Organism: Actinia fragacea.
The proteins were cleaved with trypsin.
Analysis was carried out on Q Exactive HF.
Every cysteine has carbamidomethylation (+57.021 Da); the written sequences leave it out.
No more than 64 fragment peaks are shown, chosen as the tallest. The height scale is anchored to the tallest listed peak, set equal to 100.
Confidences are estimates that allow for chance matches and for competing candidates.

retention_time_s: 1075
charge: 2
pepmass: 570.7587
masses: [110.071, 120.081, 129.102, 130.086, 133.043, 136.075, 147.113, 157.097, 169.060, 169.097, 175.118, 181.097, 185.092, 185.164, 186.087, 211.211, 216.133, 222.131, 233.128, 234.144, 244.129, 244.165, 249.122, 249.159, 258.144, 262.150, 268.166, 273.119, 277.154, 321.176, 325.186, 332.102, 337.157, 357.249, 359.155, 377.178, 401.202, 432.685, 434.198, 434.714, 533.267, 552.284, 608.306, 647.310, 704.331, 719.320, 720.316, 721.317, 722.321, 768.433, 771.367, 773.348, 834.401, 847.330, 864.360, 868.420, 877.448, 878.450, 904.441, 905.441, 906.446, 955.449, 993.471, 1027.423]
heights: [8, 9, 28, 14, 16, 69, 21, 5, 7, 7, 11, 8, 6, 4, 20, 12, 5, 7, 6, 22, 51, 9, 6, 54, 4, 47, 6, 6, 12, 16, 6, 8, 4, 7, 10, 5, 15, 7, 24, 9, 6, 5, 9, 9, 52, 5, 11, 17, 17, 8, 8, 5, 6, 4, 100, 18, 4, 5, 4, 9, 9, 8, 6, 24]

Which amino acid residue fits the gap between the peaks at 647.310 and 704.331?
Taking the difference yields 57.021, in agreement with glycine (G), residue mass 57.021.

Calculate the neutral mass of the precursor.
1139.503 Da, where the mass equals 2 times (m/z − 1.00728).

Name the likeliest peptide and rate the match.
1. IYCGNVGDSR, firm, 99%

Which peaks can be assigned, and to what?
129.102 = int(VG-CO) | 133.043 = immonium C(cam) | 136.075 = immonium Y | 157.097 = int(VG) | 175.118 = y1 | 249.159 = a2 | 262.150 = y2 | 277.154 = b2 | 332.102 = int(CGN) | 359.155 = int(VGDS) | 377.178 = y3 | 432.685 = y8++ | 434.198 = y4 | 533.267 = y5 | 647.310 = y6 | 704.331 = y7 | 847.330 = y8-NH3 | 864.360 = y8 | 1027.423 = y9

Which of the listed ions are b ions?
b2.

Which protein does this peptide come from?
protein-serine/threonine phosphatase (LOC116287342, A0A6P8HB30, Actinia tenebrosa), residues 129 to 138.

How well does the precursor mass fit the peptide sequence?
Computed m/z 570.7588, giving -0.1 ppm error.